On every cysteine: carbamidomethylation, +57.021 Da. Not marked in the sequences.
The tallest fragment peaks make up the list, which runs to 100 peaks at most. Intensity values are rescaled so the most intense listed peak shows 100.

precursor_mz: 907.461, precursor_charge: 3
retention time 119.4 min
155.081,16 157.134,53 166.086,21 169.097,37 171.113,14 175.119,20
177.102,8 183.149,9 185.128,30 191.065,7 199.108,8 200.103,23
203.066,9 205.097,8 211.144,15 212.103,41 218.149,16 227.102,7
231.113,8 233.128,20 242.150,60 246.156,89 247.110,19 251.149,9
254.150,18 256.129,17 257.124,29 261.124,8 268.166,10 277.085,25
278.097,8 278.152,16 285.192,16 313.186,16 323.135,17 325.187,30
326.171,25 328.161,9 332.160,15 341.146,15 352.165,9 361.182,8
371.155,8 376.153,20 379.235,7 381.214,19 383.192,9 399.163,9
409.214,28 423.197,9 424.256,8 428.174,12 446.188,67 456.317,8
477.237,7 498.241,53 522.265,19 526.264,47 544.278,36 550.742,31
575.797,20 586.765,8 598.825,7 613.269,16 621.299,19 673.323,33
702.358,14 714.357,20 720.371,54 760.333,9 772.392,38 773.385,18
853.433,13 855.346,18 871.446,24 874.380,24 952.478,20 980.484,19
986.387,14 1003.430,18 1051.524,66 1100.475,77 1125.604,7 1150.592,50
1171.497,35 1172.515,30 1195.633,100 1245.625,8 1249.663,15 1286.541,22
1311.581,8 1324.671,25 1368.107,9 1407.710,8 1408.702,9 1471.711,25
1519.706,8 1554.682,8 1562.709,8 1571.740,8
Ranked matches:
#1 TPHLGDVPYAVVM(+15.99)EPNLVVEYYAK (prob. 99%)
PTMs: oxidation on M13
Calculated mass: 2719.3567 Da
Source protein: Small ribosomal subunit protein uS4 (rpsD, Q5LNM2)
Position in protein: 182-205
Matched peaks: 171.113 a2, 199.108 b2, 218.149 y2, 323.135 internal-EPN-H2O, 325.187 internal-PNL, 328.161 y5-H2O++, 332.160 internal-PYA, 341.146 internal-EPN, 376.153 internal-VM(+15.99)E, 381.214 y3, 409.214 b8++, 423.197 internal-HLGD, 424.256 internal-PNLV, 526.264 b10++, 544.278 y4, 575.797 b11++, 621.299 b6, 673.323 y5, 702.358 b7-H2O, 720.371 b7, 772.392 y6, 853.433 y7-H2O, 871.446 y7, 952.478 y16++, 980.484 b9, 1051.524 b10, 1150.592 b11, 1195.633 y10, 1249.663 b12, 1324.671 y11, 1407.710 y12-CH4SO, 1408.702 y12-CH4SO isotope, 1471.711 y12

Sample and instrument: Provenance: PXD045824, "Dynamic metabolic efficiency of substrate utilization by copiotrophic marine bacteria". Species listed for the study: Alteromonas macleodii and Ruegeria pomeroyi DSS-3. Recorded for this sample: strain: DSS-3; material: cells; medium: acetate. The sample was digested using trypsin. MS instrument: Orbitrap Fusion.